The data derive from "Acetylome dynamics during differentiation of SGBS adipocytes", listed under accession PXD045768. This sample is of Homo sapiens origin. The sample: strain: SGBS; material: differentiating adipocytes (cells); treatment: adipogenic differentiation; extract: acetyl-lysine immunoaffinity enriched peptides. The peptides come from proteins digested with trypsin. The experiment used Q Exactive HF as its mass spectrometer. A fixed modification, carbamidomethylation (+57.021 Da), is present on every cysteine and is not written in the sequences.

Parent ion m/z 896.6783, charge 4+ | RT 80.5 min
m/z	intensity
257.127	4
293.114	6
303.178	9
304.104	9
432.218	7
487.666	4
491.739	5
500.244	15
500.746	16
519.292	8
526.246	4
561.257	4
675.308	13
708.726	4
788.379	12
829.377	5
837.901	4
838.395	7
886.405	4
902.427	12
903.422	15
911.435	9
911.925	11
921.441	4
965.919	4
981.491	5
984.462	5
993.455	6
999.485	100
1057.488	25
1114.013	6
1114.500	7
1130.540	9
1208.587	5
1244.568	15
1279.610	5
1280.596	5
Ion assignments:
303.178 y2
432.218 y3
561.257 y4
675.308 y5
788.379 y6
902.427 y7
999.485 y8
500.244 y8(2+)
1130.540 y9
1244.568 y10
903.422 b8
837.901 b15(2+)
911.435 b16(2+)
1057.488 b18(2+)
1114.013 b19(2+)
981.491 y8-18
491.739 y8-17(2+)
886.405 b8-17
829.377 b15-17(2+)
984.462 b17-17(2+)
257.127 internal QQ
293.114 internal YE
500.746 y8(2+) M+1
Sequences that fit: {"ADAQQNKFNKDQQSAFYEILNMPNLNEEQR": "good"}
Monoisotopic mass: 3582.6798 Da
Precursor error: +1.2 ppm
Share of listed intensity explained: 78%
Protein: Immunoglobulin G-binding protein A (spa, P38507)
Stretches of unproven order: A1-F8, N9-A15, Y17-E18, Q29-R30